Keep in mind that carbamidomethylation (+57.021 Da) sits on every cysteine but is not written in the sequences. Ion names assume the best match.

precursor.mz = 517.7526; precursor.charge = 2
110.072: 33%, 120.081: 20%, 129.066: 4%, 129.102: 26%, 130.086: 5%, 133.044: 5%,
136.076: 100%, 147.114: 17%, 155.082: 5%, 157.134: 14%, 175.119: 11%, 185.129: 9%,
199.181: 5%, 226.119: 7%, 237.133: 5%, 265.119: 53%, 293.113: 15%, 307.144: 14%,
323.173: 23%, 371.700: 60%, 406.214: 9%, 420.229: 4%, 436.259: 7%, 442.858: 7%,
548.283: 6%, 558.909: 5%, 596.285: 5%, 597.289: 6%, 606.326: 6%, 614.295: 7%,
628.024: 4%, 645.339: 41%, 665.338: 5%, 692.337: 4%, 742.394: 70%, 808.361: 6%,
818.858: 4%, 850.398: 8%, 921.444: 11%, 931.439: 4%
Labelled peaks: 129.102 = y1-H2O, 130.086 = y1-NH3, 133.044 = immonium C(cam), 136.076 = immonium Y, 147.114 = y1, 226.119 = int(PQ), 265.119 = a2, 293.113 = b2, 307.144 = y2, 323.173 = y5^2, 371.700 = y6^2, 420.229 = y3, 436.259 = int(PPQI), 548.283 = y4, 596.285 = int(PPQIC), 645.339 = y5, 742.394 = y6
Hits:
* YEPPQICK (confident, 99%)
Elemental formula: C46H71N11O14S
Intensity explained: 70%
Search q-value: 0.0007
Precursor neutral mass: 1033.491 Da
Stretches of unproven order: Y1-E2

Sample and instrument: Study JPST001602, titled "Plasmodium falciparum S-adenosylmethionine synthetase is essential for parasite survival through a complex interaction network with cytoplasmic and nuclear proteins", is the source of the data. The sample: organism: Plasmodium falciparum; strain: NF54; extract: streptavidin pull-down of biotinylated proteins; method: nanoLC-MS/MS Orbitrap Exploris 480 DDA positive mode. Peptides were generated by digestion with trypsin. Acquired with HCD fragmentation.